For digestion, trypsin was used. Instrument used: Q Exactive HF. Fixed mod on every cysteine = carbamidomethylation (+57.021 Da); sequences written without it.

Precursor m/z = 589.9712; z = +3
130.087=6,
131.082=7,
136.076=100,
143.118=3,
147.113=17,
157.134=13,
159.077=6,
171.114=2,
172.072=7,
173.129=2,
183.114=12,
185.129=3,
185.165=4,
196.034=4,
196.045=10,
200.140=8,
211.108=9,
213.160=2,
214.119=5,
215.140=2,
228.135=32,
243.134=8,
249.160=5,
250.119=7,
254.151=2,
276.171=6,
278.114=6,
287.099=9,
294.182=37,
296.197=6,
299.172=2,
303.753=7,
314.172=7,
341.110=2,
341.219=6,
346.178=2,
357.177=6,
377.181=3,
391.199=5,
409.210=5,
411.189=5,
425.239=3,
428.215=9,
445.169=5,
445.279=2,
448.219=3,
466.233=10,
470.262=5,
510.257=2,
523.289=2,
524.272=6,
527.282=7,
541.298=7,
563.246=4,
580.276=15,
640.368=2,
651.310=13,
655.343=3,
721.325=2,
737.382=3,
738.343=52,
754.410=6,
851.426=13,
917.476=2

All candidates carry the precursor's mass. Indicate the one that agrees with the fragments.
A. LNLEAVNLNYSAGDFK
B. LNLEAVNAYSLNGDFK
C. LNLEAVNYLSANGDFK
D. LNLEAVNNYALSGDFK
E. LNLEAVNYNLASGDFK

The answer is C.

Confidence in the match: 0.99
Peak labels: Y immonium at 136.076; y7 at 738.343; y2 at 294.182; b2 at 228.135; y1 at 147.113; y5 at 580.276; y6 at 651.310; y8 at 851.426; y4 at 466.233; b2-NH3 at 211.108; int(NGD) at 287.099; int(NLEA) at 428.215; int(LE) at 243.134; a2 at 200.140; int(NY-CO) at 250.119; b5 at 541.298; int(LEA) at 314.172; int(NG) at 172.072; int(SA-CO) at 131.082; int(SA) at 159.077; b3 at 341.219; y2-H2O at 276.171; int(NY) at 278.114; b5-NH3 at 524.272; y1-NH3 at 130.087; b7 at 754.410; int(NLE) at 357.177; y3 at 409.210; b4 at 470.262; int(VN) at 214.119; y3-H2O at 391.199; y5-NH3 at 563.246; int(AV-CO) at 143.118; int(VNY) at 377.181; y4-H2O at 448.219; b7-NH3 at 737.382; b8 at 917.476; b6 at 640.368; int(AV) at 171.114; b5-H2O at 523.289; int(LE-CO) at 215.140